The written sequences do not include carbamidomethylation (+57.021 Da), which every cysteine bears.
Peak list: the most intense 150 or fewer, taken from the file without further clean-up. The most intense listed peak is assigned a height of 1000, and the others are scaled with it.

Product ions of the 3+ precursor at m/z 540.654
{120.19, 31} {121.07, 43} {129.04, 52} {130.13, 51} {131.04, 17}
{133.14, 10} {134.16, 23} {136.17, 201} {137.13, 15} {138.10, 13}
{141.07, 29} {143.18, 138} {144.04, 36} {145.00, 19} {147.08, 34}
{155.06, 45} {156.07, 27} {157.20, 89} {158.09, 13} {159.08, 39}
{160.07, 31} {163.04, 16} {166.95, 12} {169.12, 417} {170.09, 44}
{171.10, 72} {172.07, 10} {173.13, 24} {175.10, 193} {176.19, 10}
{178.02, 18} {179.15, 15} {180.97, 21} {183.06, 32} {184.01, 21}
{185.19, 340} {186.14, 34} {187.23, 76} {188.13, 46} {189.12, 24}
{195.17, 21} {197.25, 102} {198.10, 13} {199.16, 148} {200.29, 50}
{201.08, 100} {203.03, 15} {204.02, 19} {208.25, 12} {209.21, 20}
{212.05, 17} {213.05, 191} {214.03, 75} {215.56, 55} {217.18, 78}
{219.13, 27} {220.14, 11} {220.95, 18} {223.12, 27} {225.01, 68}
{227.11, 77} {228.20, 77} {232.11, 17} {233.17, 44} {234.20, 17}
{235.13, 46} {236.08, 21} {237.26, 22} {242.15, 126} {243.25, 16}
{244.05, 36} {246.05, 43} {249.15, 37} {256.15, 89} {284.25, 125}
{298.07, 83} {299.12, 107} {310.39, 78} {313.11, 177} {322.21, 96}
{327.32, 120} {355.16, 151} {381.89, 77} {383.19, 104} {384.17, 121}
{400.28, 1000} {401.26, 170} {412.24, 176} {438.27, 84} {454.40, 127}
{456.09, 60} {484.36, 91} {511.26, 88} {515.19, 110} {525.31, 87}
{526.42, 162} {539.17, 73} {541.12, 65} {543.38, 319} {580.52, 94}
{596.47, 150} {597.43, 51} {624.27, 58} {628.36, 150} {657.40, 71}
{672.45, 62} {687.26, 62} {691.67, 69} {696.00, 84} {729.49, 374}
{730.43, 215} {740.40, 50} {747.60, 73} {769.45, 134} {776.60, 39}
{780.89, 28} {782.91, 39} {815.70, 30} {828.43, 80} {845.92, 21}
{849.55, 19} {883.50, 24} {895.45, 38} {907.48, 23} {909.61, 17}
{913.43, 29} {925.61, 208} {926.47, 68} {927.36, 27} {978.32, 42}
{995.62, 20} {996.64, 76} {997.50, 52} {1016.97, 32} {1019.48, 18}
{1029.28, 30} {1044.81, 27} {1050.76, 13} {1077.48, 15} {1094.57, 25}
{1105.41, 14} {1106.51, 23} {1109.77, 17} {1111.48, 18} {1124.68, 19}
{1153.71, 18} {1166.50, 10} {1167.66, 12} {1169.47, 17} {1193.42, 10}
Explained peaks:
175.10  y(1) +R
400.28  y(3) +PQ
515.19  y(4) +D
628.36  y(5) +L
729.49  y(6) +T
828.43  y(7) +V
925.61  y(8) +P
996.64  y(9) +A
213.05  b(2) +VL
284.25  b(3) +A
355.16  b(4) +A
454.40  b(5) +V
511.26  b(6) +G
157.20  y(1)-H2O
383.19  y(3)-NH3
195.17  b(2)-H2O
185.19  a(2)
327.32  a(4)
596.47  a(7)
256.15  a(3) or b(6)^2
401.26  y(3) M+1
730.43  y(6) M+1
926.47  y(8) M+1
997.50  y(9) M+1
Leading candidate: VLAAVGIAPVTLDPQR (very high)
Modified residues: none
Formula: C73H126N20O21
Matched intensity: 39%
Backbone bonds with an ion: 13 of 15
Order taken from the database: V1-L2, P14-Q15

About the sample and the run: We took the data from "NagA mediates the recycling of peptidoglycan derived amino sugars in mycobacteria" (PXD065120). Sample organism: Mycolicibacterium smegmatis. Whole-cell proteomics of Mycobacterium smegmatis wild type and a nagA deletion mutant grown in 7H9 medium to mid-exponential phase. The study asks how loss of the GlcNAc-6-P deacetylase NagA changes cell wall related protein abundance. Conditions of this sample: material: whole cells; medium: Middlebrook 7H9; time: mid-exponential phase (OD600 0.8); genotype: wild type. Enzyme used for proteolysis: trypsin. MS instrument: Orbitrap Fusion. Fragment m/z values are accurate only to about 0.5.